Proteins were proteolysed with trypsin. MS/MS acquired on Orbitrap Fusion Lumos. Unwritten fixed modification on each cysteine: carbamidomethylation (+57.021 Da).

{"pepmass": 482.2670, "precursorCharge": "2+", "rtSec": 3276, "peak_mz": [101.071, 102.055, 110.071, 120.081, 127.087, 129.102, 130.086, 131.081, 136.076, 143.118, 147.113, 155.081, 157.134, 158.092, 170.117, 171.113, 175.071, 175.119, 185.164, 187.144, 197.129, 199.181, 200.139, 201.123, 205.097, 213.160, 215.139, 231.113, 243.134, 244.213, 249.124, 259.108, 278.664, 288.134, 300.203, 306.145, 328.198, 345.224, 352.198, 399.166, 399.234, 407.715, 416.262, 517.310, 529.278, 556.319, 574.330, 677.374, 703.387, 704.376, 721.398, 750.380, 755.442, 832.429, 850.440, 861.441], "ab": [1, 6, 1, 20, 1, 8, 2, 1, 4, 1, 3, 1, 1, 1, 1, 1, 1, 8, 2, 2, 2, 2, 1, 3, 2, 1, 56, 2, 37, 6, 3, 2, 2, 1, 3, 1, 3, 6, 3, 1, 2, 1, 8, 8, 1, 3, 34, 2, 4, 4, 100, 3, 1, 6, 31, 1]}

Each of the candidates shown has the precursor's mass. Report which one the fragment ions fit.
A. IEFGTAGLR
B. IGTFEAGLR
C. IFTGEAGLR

Chosen: A (IEFGTAGLR).

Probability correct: 99%
Peak labels:
  102.055 imm. E
  120.081 imm. F
  143.118 internal-GL-CO
  158.092 y(1)-NH3+
  171.113 internal-GL
  175.119 y(1)+
  205.097 internal-FG
  215.139 a(2)+
  243.134 b(2)+
  278.664 y(6)-H2O++
  288.134 internal-FGT-H2O
  306.145 internal-FGT
  328.198 y(3)-NH3+
  345.224 y(3)+
  352.198 y(7)-H2O++
  399.234 y(4)-NH3+
  416.262 y(4)+
  517.310 y(5)+
  556.319 y(6)-H2O+
  574.330 y(6)+
  703.387 y(7)-H2O+
  704.376 y(7)-NH3+
  721.398 y(7)+
  832.429 y(8)-H2O+
  850.440 y(8)+